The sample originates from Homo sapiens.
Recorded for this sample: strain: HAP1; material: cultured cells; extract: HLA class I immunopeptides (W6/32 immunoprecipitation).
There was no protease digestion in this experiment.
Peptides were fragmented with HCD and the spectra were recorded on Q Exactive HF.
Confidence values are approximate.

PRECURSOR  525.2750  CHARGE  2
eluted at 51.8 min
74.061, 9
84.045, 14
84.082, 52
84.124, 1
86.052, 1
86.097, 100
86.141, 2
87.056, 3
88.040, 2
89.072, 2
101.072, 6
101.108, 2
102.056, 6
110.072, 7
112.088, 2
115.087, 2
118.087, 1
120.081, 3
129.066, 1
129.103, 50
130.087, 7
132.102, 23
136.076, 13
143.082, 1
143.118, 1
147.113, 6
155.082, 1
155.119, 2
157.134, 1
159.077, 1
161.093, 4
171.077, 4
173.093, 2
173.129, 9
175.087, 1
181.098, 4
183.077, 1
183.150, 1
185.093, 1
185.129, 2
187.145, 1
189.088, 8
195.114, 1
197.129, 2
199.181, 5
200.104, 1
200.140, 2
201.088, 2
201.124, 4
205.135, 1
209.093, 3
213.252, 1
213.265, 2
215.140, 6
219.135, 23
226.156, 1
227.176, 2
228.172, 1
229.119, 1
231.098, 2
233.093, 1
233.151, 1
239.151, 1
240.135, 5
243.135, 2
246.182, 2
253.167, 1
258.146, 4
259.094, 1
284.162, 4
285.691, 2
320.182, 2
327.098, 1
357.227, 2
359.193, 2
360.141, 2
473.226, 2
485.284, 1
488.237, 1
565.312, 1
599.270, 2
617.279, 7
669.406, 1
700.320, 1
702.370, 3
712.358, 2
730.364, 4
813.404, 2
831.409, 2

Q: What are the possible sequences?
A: KETEEITSL
P(correct): 99%

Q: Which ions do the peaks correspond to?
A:
- 132.102: y1
- 219.135: y2
- 320.182: y3
- 258.146: b2
- 359.193: b3
- 488.237: b4
- 617.279: b5
- 730.364: b6
- 831.409: b7
- 201.124: y2-H2O
- 240.135: b2-H2O
- 599.270: b5-H2O
- 712.358: b6-H2O
- 813.404: b7-H2O
- 101.108: a1
- 702.370: a6
- 360.141: int. ETE
- 473.226: int. TEEI
- 74.061: imm T
- 84.045: imm E-H2O
- 84.082: imm K-NH3
- 86.097: imm L/I
- 102.056: imm E

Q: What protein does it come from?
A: LRP chaperone MESD (MESD, Q14696), residues 127 to 135.

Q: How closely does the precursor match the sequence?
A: From the calculated m/z, 525.2717, an error of +6.3 ppm follows.

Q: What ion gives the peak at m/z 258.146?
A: Assignment for m/z 258.146: b2, i.e. the first 2 residues (KE), charge 1+.

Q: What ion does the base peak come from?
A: m/z 86.097 = imm L/I; the immonium ion of leucine or isoleucine.